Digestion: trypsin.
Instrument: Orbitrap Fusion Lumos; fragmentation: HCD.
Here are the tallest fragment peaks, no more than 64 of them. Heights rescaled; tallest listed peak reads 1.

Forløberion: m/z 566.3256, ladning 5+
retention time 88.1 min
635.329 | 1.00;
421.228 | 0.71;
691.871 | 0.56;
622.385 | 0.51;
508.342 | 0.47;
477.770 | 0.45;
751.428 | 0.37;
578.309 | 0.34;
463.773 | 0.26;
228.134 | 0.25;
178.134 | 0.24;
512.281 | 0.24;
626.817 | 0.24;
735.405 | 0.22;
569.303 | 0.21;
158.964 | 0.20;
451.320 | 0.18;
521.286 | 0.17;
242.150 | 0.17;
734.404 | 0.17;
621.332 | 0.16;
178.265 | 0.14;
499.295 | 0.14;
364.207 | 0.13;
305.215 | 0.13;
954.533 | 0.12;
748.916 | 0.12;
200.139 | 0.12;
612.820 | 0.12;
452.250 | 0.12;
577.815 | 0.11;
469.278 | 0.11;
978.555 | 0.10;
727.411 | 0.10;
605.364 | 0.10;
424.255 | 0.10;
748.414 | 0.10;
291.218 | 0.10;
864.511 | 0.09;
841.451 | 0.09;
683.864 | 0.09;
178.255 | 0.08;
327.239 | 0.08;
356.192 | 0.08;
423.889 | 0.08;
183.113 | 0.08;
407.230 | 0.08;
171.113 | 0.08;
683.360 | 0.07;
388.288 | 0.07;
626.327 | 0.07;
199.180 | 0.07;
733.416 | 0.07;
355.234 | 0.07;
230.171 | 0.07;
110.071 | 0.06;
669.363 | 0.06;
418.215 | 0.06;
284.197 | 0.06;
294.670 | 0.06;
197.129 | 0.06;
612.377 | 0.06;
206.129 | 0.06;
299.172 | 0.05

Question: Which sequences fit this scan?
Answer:
* [TMTpro]-GHLDNISNNLLIGAINIENGK[TMTpro], firm

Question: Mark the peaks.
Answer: imm(H) = 110.071 | internal-IG = 171.113 | internal-NI-CO = 200.139 | internal-NI = 228.134 | internal-IGA = 242.150 | internal-LIG = 284.197 | internal-AIN = 299.172 | intact tag = 305.215 | internal-LIGA = 355.234 | internal-GAIN = 356.192 | b4^2 = 364.207 | b5^2 = 421.228 | y1 = 451.320 | b6^2 = 477.770 | b2 = 499.295 | y2 = 508.342 | b7-H2O^2 = 512.281 | b7^2 = 521.286 | b8-H2O^2 = 569.303 | b8^2 = 578.309 | y3-NH3 = 605.364 | b3 = 612.377 | y3 = 622.385 | b9-H2O^2 = 626.327 | b9-NH3^2 = 626.817 | b9^2 = 635.329 | b10-NH3^2 = 683.360 | b10-NH3^2+i = 683.864 | b10^2 = 691.871 | b4 = 727.411 | y4-H2O = 733.416 | y4-NH3 = 734.404 | b11^2 = 748.414 | b11^2+i = 748.916 | y4 = 751.428 | b5 = 841.451 | y5 = 864.511 | b6 = 954.533 | y6 = 978.555

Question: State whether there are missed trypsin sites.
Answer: No missed cleavages.

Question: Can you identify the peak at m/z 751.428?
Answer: Identity of m/z 751.428: y4 - the last 4 residues (ENGK), charge 1+.